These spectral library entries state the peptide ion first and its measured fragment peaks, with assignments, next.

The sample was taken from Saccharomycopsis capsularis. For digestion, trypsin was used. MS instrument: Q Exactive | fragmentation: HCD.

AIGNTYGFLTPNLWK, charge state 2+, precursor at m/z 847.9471
101.072 40
104.054 34
110.072 99
120.081 999 Imm-F
127.051 35
129.102 271 y1-18
130.087 107 y1-17
136.075 514 Imm-Y
141.102 72
147.113 188 y1
155.082 36
155.119 52
157.133 554 a2
159.092 250 Imm-W
169.134 71
171.149 162
172.073 116 internal GN
173.130 74
177.103 46
182.082 53
183.113 43
184.109 38 internal PN-28
185.129 234 b2
187.070 49
188.104 39 internal NT-28
197.129 73
199.109 46 internal TP
199.144 123
200.139 398 internal NL-28
201.124 87
207.113 200
212.103 232 internal PN
213.160 51
216.098 83 internal NT
217.136 34
227.114 49
227.175 51
228.135 122 internal NL
229.094 39
233.093 31
235.107 45
237.124 105 internal TY-28
242.151 93 b3
243.109 50
246.182 43
247.109 59 internal TY-18
249.125 34
255.108 181 internal GNT-18
265.117 49 internal TY
266.151 36
273.118 195 internal GNT
275.175 71
285.156 47 internal IGN
295.142 78
311.172 59
316.167 48 y2-17
318.146 40
325.186 255 internal PNL
326.146 54
329.151 49
333.192 218 y2
356.194 62 b4
373.151 42
375.204 81
386.205 47 internal IGNT
388.217 58
390.183 37
391.158 45
412.213 44
446.293 91
454.755 37
462.251 44
483.272 46
489.211 49
490.197 47
511.263 74 internal PNLW
589.270 44
595.254 38
603.279 45 b6-17
640.347 80 y5-17
657.370 579 y5
717.450 79
719.338 47
758.418 156 y6
807.366 45 b8-17
816.513 60
871.495 153 y7
1018.563 100 y8
1019.554 49
1075.586 221 y9
1076.572 105
1220.622 55
1223.557 50
1238.636 101 y10
Confidence: 99%

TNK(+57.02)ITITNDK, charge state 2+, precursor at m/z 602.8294
109.400 80
110.072 722
113.107 98
116.070 110
116.956 63
127.086 61
129.065 79
129.102 533 y1-18
130.085 212 y1-17
141.066 75
141.102 450
143.117 116
147.113 381 y1
156.077 76
158.092 223
169.097 388
171.075 242
175.106 79
175.119 999
178.132 75
183.075 166
185.127 91
186.123 758
200.138 91
202.080 78
212.101 106
215.138 71
216.096 213 b2
223.154 560
226.116 104
228.134 76
242.111 210
242.147 79
244.126 88 y2-18
251.150 361
258.108 370
262.140 443 y2
265.128 76
266.112 105
270.142 103
271.173 203
280.138 69
284.168 99
286.147 163
288.155 115
308.829 74
311.133 91
315.129 829
315.164 147
328.194 185
331.121 114 internal TND
346.222 120
357.136 123
359.151 120 y3-17
366.172 79
367.158 180
376.181 168 y3
383.202 130 b3-18
384.184 144 b3-17
385.216 260
401.215 199 b3
428.211 77
432.121 72
432.171 593
442.190 84
456.253 129
460.201 115 y4-17
477.229 501 y4
492.287 88
495.283 159 y8(2+)
497.265 95 b4-17
514.291 102 b4
558.294 74
584.304 199
590.305 148 y5
674.328 103 y6-17
691.359 485 y6
692.353 213
791.340 83
804.442 391 y7
805.428 184
806.518 78
955.496 235
989.555 109 y8
990.537 105
1097.494 77
Confidence: 90%

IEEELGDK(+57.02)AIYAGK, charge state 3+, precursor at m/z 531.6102
101.071 39 internal AG-28
102.055 246 Imm-E
103.054 45
104.053 205
110.071 199
120.080 445
129.065 62 internal AG
129.102 543 y1-18
130.050 38
130.086 204 y1-17
131.082 38
136.075 314 Imm-Y
141.102 170
142.122 34
143.117 58
145.098 41
147.112 300 y1
148.061 36
157.060 38
157.097 40
157.133 61 internal AI-28
158.092 38
169.097 181
170.117 65
175.072 45
175.089 41
175.118 126
183.149 33
185.127 41 internal AI
186.123 245 y2-18
187.107 52 y2-17
195.076 76
197.128 80
199.180 120
204.133 460 y2
206.298 33
207.112 61
213.086 88
215.138 999 a2
221.101 32
231.097 277 internal EE-28
239.307 37
241.080 293 internal EE-18
243.133 580 b2
249.159 47
254.113 41
259.092 287 internal EE
275.138 92
275.170 315 y3
306.165 72
330.181 40
341.144 86
360.197 94
365.185 49
370.124 64 internal EEE-18
388.133 112 internal EEE
404.237 80 y7(2+)
419.202 64
425.209 47
429.208 56 internal GDK(+57.02)A
438.234 314 y4
452.212 44
454.231 47
454.955 43
467.545 36
490.261 140 y9(2+)
516.284 188
542.290 69
546.804 205 y10(2+)
549.266 161
551.317 95 y5
569.284 71 b10-18(2+)
574.264 51
586.267 43
587.323 161
592.244 95
602.310 92 y11-18(2+)
610.299 66
611.315 82 y11(2+)
620.305 94
622.349 145 y6
666.833 98 y12-18(2+)
675.842 105 y12(2+)
692.844 43
705.323 64
740.369 71 y13(2+)
776.223 38
776.389 45
782.345 57
818.413 131
979.512 186 y9
1093.590 48
Confidence: 90%